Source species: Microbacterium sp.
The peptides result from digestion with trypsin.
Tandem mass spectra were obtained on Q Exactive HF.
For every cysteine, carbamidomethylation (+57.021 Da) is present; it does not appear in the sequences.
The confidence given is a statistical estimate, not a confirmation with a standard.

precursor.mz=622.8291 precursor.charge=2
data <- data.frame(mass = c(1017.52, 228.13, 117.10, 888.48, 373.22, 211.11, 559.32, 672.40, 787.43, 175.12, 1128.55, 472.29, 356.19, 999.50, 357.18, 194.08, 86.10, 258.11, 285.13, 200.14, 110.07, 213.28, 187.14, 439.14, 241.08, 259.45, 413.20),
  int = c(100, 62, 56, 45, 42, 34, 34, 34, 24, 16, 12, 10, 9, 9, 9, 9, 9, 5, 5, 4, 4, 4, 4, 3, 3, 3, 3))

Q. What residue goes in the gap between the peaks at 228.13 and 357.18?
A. Delta = 129.05; match: glutamate (E) (residue mass 129.04).

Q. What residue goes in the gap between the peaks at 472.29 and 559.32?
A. The residue mass of serine (S) is 87.03, which matches the gap of 87.03.

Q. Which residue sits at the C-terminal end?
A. Arginine, R.

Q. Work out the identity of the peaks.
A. 86.10 L/I immonium, 175.12 y1+, 200.14 a2+, 211.11 b2-NH3+, 228.13 b2+, 258.11 QE internal, 356.19 y3-NH3+, 357.18 b3+, 373.22 y3+, 472.29 y4+, 559.32 y5+, 672.40 y6+, 787.43 y7+, 888.48 y8+, 999.50 y9-H2O+, 1017.52 y9+, 1128.55 y10-NH3+

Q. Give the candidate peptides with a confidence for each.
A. VQETDLSVPTR, probability 99%

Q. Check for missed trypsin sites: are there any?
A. None present.

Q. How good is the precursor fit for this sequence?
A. The deviation from the calculated m/z of 622.8277 is +2.3 ppm.

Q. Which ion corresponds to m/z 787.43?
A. The peak at m/z 787.43 is y7+: the last 7 residues (DLSVPTR), charge 1+.

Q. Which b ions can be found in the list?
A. b2 and b3.